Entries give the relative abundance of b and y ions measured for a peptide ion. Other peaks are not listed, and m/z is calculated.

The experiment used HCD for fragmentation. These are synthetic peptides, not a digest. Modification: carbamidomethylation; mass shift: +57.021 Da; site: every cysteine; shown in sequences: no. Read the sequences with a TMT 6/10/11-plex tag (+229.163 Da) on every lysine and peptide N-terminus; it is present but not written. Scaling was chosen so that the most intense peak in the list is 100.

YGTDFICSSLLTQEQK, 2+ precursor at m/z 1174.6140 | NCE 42
```text
376.276 -> I=26 y1
393.234 -> I=21 b1
450.255 -> I=15 b2
504.334 -> I=20 y2
551.303 -> I=8 b3
633.377 -> I=12 y3
666.330 -> I=100 b4
761.435 -> I=8 y4
813.398 -> I=30 b5
862.483 -> I=10 y5
926.482 -> I=15 b6
975.567 -> I=4 y6
1086.513 -> I=8 b7
1088.651 -> I=2 y7
1173.545 -> I=4 b8
1175.683 -> I=1 y8
1260.577 -> I=6 b9
1373.661 -> I=2 b10
1422.746 -> I=2 y10
```

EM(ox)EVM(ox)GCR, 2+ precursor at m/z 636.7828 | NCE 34
```text
175.119 -> I=100 y1
335.150 -> I=11 y2
359.213 -> I=99 b1
392.171 -> I=36 y3
506.248 -> I=13 b2
539.206 -> I=11 y4
635.291 -> I=64 b3
638.275 -> I=22 y5
734.359 -> I=66 b4
767.317 -> I=17 y6
881.395 -> I=28 b5
914.353 -> I=10 y7
938.416 -> I=16 b6
1098.447 -> I=9 b7
```

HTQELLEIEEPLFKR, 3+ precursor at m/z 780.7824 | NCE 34
```text
175.119 -> I=39 y1
184.118 -> I=3 b1²⁺
298.671 -> I=17 b3²⁺
363.193 -> I=75 b4²⁺
367.229 -> I=51 b1
419.735 -> I=62 b5²⁺
445.295 -> I=100 y5²⁺
468.277 -> I=19 b2
476.277 -> I=17 b6²⁺
509.816 -> I=39 y6²⁺
532.377 -> I=5 y2
540.798 -> I=24 b7²⁺
574.337 -> I=6 y7²⁺
596.335 -> I=20 b3
597.340 -> I=8 b8²⁺
630.879 -> I=22 y8²⁺
661.861 -> I=1 b9²⁺
679.445 -> I=9 y3
695.401 -> I=8 y9²⁺
725.378 -> I=68 b4
726.383 -> I=24 b10²⁺
751.943 -> I=8 y10²⁺
792.529 -> I=5 y4
808.485 -> I=10 y11²⁺
838.462 -> I=52 b5
873.006 -> I=5 y12²⁺
889.582 -> I=69 y5
937.035 -> I=5 y13²⁺
951.546 -> I=30 b6
987.559 -> I=17 y14²⁺
1018.625 -> I=24 y6
1080.589 -> I=49 b7
1083.614 -> I=16 b14²⁺
1147.667 -> I=36 y7
1193.673 -> I=10 b8
1260.751 -> I=28 y8
1322.715 -> I=11 b9
1389.794 -> I=25 y9
1451.758 -> I=11 b10
1502.878 -> I=15 y10
1615.962 -> I=11 y11
1745.005 -> I=7 y12
1873.063 -> I=3 y13
1974.111 -> I=5 y14
```

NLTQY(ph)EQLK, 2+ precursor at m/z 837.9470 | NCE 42
```text
344.213 -> I=100 b1
376.276 -> I=71 y1
457.297 -> I=46 b2
489.360 -> I=33 y2
558.345 -> I=28 b3
617.418 -> I=20 y3
686.403 -> I=31 b4
746.461 -> I=13 y4
929.433 -> I=11 b5
989.491 -> I=5 y5
1058.476 -> I=7 b6
1186.534 -> I=7 b7
1218.597 -> I=3 y7
1331.681 -> I=3 y8
```

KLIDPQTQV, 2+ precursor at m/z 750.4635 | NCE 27
```text
246.145 -> I=6 y2
347.193 -> I=11 y3
464.815 -> I=100 b4²⁺
475.251 -> I=1 y4
513.342 -> I=3 b5²⁺
572.304 -> I=50 y5
577.371 -> I=21 b6²⁺
587.428 -> I=4 b1
627.895 -> I=33 b7²⁺
687.331 -> I=5 y6
691.924 -> I=63 b8²⁺
813.596 -> I=9 b3
928.623 -> I=52 b4
1153.734 -> I=8 b6
1254.782 -> I=4 b7
```

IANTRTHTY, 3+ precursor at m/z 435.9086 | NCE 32
```text
182.081 -> I=36 y1
283.129 -> I=20 y2
343.254 -> I=9 b1
393.245 -> I=15 b5²⁺
414.291 -> I=9 b2
443.769 -> I=19 b6²⁺
512.298 -> I=100 b7²⁺
528.334 -> I=7 b3
562.822 -> I=10 b8²⁺
629.382 -> I=3 b4
886.531 -> I=4 b6
963.464 -> I=5 y8
```